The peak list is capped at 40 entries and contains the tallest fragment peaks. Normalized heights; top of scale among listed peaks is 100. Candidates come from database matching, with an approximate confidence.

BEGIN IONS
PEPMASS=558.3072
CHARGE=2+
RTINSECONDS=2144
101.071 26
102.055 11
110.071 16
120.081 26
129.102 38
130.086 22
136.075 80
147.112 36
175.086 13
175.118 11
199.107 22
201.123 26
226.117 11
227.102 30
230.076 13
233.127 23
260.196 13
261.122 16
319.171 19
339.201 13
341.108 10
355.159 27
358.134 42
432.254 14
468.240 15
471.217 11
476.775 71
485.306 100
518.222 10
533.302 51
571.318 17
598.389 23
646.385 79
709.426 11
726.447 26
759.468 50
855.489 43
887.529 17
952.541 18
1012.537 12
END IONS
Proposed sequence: YPEQIPGALK
Confidence in the match: secure, 99%
Mods: none
Formula: C52H82N12O15
Calculated monoisotopic mass: 1114.6023 Da
Explained intensity: 61%
Cleavages seen: 7 of 9
Peptide ends: one end was not made by the enzyme
Order taken from the database: P6-A8
Explained peaks: 147.112 = y(1), 260.196 = y(2), 485.306 = y(5), 598.389 = y(6), 726.447 = y(7), 855.489 = y(8), 952.541 = y(9), 476.775 = y(9)++, 261.122 = b(2), 518.222 = b(4), 129.102 = y(1)-H2O, 130.086 = y(1)-NH3, 709.426 = y(7)-NH3, 233.127 = a(2), 199.107 = PE-CO internal, 226.117 = PGA internal, 227.102 = PE internal, 339.201 = QIP internal, 355.159 = PEQ internal, 468.240 = PEQI internal, 101.071 = imm. Q, 102.055 = imm. E, 136.075 = imm. Y

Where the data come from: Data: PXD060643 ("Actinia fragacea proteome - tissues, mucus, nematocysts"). The sample was sourced from Actinia fragacea. Sample details: extract: SDT buffer protein extract, trypsin digest. Digestion enzyme: trypsin. Spectra were recorded on Q Exactive HF using HCD fragmentation.